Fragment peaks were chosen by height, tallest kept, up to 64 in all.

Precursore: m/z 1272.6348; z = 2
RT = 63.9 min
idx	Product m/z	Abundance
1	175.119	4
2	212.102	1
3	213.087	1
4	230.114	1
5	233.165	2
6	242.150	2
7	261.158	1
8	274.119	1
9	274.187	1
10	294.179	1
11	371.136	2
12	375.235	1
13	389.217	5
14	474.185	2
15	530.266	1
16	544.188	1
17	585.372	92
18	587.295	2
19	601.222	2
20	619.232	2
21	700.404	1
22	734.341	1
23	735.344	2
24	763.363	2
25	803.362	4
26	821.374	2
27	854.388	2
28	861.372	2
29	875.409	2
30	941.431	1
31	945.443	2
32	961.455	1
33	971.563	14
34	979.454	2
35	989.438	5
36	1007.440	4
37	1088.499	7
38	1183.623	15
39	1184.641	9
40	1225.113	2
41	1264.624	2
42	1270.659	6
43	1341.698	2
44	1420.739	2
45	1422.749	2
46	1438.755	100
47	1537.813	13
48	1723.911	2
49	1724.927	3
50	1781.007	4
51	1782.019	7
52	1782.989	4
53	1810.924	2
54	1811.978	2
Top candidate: FLQTEDSWVPASPDTGLDPLTVR - 99%
PTMs: none
Formula: C114H174N28O38
Calculated monoisotopic mass: 2543.2544 Da
Cleavages seen: 15 of 22
Protein: Ribonuclease P protein subunit p25-like protein (RPP25L, Q8N5L8)
Stretches of unproven order: F1-L2, T4-D6, P13-D14, T15-L17, P19-L20
Assigned peaks: y1 175.119; internal QT-H2O 212.102; internal PD 213.087; internal QT 230.114; a2 233.165; internal LQ 242.150; b2 261.158; internal SW 274.119; y2 274.187; y3 375.235; b3 389.217; internal QTED 474.185; y5 585.372; y6 700.404; b6 734.341; b7-H2O 803.362; b7 821.374; y9 971.563; a8 979.454; b8-H2O 989.438; b8 1007.440; b9-H2O 1088.499; y11 1183.623; y12 1270.659; y13 1341.698; y14-H2O 1420.739; y14 1438.755; y15 1537.813; y16 1723.911; y16 iso1 1724.927; y17 1810.924

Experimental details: The sample comes from Homo sapiens. Sample details: strain: HEK293T; material: cells; treatment: paclitaxel (mitotic arrest); time: mitosis; medium: DMEM with 10% fetal bovine serum; extract: anti-FLAG immunoprecipitation, in-gel digest. The peptides result from digestion with trypsin. Fragmentation by HCD; spectra measured on Q Exactive HF.